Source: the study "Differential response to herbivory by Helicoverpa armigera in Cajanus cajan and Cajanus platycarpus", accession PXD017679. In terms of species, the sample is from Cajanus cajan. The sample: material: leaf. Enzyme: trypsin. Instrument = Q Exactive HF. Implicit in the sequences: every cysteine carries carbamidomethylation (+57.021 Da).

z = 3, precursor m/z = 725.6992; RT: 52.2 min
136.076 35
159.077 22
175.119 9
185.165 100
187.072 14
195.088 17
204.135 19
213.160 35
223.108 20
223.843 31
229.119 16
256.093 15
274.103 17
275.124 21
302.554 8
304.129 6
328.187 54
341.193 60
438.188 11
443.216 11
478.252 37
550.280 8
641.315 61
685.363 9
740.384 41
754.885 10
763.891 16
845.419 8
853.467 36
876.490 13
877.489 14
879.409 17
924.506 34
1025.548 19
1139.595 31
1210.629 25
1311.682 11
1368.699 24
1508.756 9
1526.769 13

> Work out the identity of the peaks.
204.135 = y2 +GK | 341.193 = y3 +H | 478.252 = y4 +H | 641.315 = y5 +Y | 740.384 = y6 +V | 853.467 = y7 +L | 924.506 = y8 +A | 1025.548 = y9 +T | 1139.595 = y10 +N | 1210.629 = y11 +A | 1311.682 = y12 +T | 1368.699 = y13 +G | 1526.769 = y15 +GT | 763.891 = y15++ | 845.419 = y16++ +Y | 213.160 = b2 +VL | 328.187 = b3 +D | 1508.756 = y15-H2O | 754.885 = y15-H2O++ | 185.165 = a2 | 159.077 = internal AS | 187.072 = internal DA | 195.088 = internal HG | 229.119 = internal LD | 256.093 = internal DAS-H2O | 274.103 = internal DAS | 275.124 = internal HH | 438.188 = internal YHH | 136.076 = imm Y

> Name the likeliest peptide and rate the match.
VLDASYGTGTANTALVYHHGK - confident, 99%

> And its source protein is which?
carotenoid 9,10-dioxygenase (KK1_022683, A0A151TPR4), residues 164 to 184.

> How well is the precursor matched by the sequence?
The error is +0.1 ppm relative to the theoretical m/z of 725.6992.

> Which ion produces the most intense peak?
The ion observed at m/z 185.165 is a2. It represents the first 2 residues (VL), charge 1+, minus CO.

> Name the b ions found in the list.
b2 and b3.